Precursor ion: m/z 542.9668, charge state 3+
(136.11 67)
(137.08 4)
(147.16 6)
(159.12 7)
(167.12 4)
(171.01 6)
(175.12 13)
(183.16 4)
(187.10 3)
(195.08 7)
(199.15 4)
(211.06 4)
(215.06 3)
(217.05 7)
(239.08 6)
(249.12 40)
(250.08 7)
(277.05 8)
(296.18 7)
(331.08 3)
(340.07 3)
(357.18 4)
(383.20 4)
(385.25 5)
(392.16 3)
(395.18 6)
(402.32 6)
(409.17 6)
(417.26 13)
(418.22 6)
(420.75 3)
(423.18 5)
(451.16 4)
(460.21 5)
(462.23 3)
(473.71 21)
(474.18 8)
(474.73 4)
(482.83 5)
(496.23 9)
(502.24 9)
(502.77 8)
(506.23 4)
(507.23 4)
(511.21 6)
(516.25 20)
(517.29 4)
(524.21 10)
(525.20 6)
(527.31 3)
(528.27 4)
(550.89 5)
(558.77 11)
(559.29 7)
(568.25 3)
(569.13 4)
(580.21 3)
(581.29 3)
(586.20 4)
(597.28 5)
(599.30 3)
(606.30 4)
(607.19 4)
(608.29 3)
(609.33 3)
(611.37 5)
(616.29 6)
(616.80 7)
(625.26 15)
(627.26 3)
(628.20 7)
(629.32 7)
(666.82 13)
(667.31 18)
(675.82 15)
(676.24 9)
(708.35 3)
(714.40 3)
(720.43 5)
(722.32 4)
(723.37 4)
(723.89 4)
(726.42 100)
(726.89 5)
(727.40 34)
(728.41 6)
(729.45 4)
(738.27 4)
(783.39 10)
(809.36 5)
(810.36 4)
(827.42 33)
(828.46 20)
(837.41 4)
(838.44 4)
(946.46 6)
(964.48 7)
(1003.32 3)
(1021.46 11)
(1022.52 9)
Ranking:
- YLTDLGHTPIVLER (prob. 0.99)
Modified residues: none; Elemental formula: C74H119N19O22; Calculated mass: 1625.8777 Da; Intensity explained: 51%; Bonds covered: 9 of 13; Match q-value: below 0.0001; Species: Trichodesmium erythraeum; Measured neutral mass: 1625.879 Da; Order taken from the database: Y1-L2, D4-L5, P9-I10, L12-E13
Fragment ions: 726.42 (y6+), 136.11 (imm. Y), 249.12 (a2+), 827.42 (y7+), 473.71 (y8-H2O++), 828.46 (y7+ isotope), 516.25 (y4+), 675.82 (y12++), 625.26 (y11++), 666.82 (y12-H2O++), 175.12 (y1+), 417.26 (y3+), 558.77 (y10-H2O++), 1021.46 (y9+), 502.24 (y9-H2O++), 1022.52 (y9+ isotope), 277.05 (b2+), 964.48 (y8+), 511.21 (y9++), 611.37 (y5-H2O+), 606.30 (b5+), 517.29 (y4+ isotope), 708.35 (y6-H2O+)

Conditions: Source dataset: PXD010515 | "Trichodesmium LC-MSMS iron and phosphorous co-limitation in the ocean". Species: Trichodesmium erythraeum IMS101. The sample: strain: IMS101. The enzyme used for digestion was trypsin. Instrument = Orbitrap Fusion. Fragment m/z values are accurate only to about 0.5.